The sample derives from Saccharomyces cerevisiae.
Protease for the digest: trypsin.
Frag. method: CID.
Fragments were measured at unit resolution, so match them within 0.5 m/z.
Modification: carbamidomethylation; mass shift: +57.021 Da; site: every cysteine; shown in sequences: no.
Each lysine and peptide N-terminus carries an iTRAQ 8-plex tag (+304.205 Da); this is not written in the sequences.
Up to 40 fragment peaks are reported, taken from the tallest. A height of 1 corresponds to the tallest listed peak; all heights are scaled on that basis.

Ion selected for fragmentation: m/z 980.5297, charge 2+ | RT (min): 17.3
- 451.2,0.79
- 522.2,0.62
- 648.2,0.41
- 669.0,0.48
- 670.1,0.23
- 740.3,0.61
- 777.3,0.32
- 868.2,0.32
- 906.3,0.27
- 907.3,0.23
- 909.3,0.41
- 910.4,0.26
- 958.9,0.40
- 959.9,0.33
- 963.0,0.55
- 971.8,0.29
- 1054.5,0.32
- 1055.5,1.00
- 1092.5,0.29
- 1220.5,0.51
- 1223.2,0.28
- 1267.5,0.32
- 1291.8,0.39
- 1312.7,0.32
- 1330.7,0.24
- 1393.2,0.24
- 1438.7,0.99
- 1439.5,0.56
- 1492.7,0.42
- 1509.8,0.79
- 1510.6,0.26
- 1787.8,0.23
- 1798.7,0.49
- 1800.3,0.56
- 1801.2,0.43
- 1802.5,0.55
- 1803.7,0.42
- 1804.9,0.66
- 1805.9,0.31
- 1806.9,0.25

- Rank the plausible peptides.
  TEIEEGEQAFAK, probability 99%

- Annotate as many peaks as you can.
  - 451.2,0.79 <y1>
- 522.2,0.62 <y2>
- 648.2,0.41 <b3>
- 669.0,0.48 <?>
- 670.1,0.23 <?>
- 740.3,0.61 <y4>
- 777.3,0.32 <b4>
- 868.2,0.32 <y5>
- 906.3,0.27 <b5>
- 907.3,0.23 <?>
- 909.3,0.41 <?>
- 910.4,0.26 <?>
- 958.9,0.40 <?>
- 959.9,0.33 <?>
- 963.0,0.55 <?>
- 971.8,0.29 <?>
- 1054.5,0.32 <y7>
- 1055.5,1.00 <?>
- 1092.5,0.29 <b7>
- 1220.5,0.51 <b8>
- 1223.2,0.28 <?>
- 1267.5,0.32 <?>
- 1291.8,0.39 <b9>
- 1312.7,0.32 <y9>
- 1330.7,0.24 <?>
- 1393.2,0.24 <?>
- 1438.7,0.99 <b10>
- 1439.5,0.56 <?>
- 1492.7,0.42 <?>
- 1509.8,0.79 <b11>
- 1510.6,0.26 <b11 iso1>
- 1787.8,0.23 <?>
- 1798.7,0.49 <?>
- 1800.3,0.56 <?>
- 1801.2,0.43 <?>
- 1802.5,0.55 <?>
- 1803.7,0.42 <?>
- 1804.9,0.66 <?>
- 1805.9,0.31 <?>
- 1806.9,0.25 <?>

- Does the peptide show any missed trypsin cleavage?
  None.

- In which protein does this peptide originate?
  Actin patches distal protein 1 (APD1, P38281), residues 50 to 61.

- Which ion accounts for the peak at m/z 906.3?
  The identity of the m/z 906.3 peak is b5: the first 5 residues (TEIEE), charge 1+.